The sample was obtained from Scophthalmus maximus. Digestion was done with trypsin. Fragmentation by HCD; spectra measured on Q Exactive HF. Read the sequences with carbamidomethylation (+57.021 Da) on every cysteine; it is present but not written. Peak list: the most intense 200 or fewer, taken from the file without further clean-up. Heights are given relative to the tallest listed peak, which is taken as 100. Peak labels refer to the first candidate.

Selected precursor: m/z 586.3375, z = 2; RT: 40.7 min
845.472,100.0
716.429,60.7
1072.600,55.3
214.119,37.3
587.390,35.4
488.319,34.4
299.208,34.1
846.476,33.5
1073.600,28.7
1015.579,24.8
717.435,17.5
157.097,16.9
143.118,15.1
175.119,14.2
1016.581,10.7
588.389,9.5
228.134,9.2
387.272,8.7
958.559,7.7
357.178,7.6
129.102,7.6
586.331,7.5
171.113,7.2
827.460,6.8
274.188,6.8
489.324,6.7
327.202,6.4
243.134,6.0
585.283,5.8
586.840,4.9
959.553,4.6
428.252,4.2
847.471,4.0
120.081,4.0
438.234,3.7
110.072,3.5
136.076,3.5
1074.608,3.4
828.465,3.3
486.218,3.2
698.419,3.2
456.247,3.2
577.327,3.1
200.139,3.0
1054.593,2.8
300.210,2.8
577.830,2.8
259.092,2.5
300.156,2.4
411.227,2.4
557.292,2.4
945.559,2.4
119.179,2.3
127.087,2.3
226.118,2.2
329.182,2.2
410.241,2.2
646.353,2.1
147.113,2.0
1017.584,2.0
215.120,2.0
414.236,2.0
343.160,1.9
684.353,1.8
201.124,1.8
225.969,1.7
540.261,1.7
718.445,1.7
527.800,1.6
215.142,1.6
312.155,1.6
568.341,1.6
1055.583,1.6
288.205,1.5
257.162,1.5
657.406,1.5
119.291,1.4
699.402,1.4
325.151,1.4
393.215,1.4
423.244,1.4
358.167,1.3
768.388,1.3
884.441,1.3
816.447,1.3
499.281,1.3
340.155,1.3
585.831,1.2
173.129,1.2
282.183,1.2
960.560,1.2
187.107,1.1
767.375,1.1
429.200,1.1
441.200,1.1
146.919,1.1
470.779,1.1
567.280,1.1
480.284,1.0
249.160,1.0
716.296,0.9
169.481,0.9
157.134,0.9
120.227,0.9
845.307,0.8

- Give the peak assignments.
  129.102 = a2, 143.118 = int(GL-CO), 157.097 = b2, 171.113 = int(GL), 173.129 = int(VT-CO), 175.119 = y1, 201.124 = int(VT), 214.119 = b3, 215.120 = b3 13C, 228.134 = int(GGL), 243.134 = int(LE), 257.162 = y2-NH3, 259.092 = int(EE), 274.188 = y2, 299.208 = a4, 300.156 = int(GLE), 300.210 = a4 13C, 327.202 = b4, 357.178 = int(GGLE), 387.272 = y3, 414.236 = y7-H2O++, 423.244 = y7++, 428.252 = a5, 429.200 = int(GLEE), 438.234 = b5-H2O, 456.247 = b5, 470.779 = y8-H2O++, 488.319 = y4, 489.324 = y4 13C, 527.800 = y10-H2O++, 567.280 = b6-H2O, 577.327 = prec-H2O++, 577.830 = prec-H2O++ 13C, 684.353 = b7, 698.419 = y6-H2O, 699.402 = y6-NH3, 716.429 = y6, 717.435 = y6 13C, 827.460 = y7-H2O, 828.465 = y7-H2O 13C, 845.472 = y7, 846.476 = y7 13C, 847.471 = y7 13C2, 958.559 = y8, 1015.579 = y9, 1016.581 = y9 13C, 1017.584 = y9 13C2, 1054.593 = y10-H2O, 1055.583 = y10-NH3, 1072.600 = y10, 1073.600 = y10 13C, 1074.608 = y10 13C2

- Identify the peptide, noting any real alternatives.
  1. VGGLEEVTLVR (99%)

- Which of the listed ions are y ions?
  y1, y2, y3, y4, y6, y7, y8, y9 and y10.